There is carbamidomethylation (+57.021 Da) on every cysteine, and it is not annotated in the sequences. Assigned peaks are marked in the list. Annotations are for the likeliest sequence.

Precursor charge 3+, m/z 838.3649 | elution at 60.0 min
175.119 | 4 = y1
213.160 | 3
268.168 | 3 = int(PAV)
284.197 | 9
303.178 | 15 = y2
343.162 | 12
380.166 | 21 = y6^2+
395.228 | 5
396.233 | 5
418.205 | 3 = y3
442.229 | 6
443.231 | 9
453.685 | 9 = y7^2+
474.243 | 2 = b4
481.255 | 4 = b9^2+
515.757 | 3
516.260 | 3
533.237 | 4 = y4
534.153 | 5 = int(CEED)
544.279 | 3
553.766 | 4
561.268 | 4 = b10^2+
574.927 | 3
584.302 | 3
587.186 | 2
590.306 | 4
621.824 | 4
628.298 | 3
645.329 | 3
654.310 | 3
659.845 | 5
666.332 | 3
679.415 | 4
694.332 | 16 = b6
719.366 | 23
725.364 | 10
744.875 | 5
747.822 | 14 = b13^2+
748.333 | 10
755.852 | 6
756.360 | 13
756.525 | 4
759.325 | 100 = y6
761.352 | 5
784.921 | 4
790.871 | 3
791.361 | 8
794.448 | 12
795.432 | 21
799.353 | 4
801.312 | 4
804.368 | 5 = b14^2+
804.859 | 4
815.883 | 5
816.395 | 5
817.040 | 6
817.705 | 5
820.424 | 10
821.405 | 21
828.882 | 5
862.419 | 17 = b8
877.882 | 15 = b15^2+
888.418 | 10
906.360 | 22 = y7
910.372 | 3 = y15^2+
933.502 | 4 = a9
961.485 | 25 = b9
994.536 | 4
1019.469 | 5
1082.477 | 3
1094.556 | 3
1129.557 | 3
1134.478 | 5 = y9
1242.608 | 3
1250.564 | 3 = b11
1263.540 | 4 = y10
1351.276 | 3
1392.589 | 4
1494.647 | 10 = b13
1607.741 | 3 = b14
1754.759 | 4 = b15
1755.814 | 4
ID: GRPYGYPAVCEEDLM(ox)PEDDQR (confidence 0.99)
Theoretical neutral mass: 2512.0635 Da | Cleavages seen: 14 of 20 | Protein: Putative RNA-binding protein 15B (RBM15B, Q8NDT2) | Order not fixed by the main ion series: G1-Y4, G5-Y6, P7-A8, P16-E17

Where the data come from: The sample was obtained from Homo sapiens. Sample conditions: strain: U2OS; treatment: untreated; time: 0 h; extract: His10-SUMO-2 conjugate purification (denaturing). For digestion, trypsin was used. Fragmentation by HCD.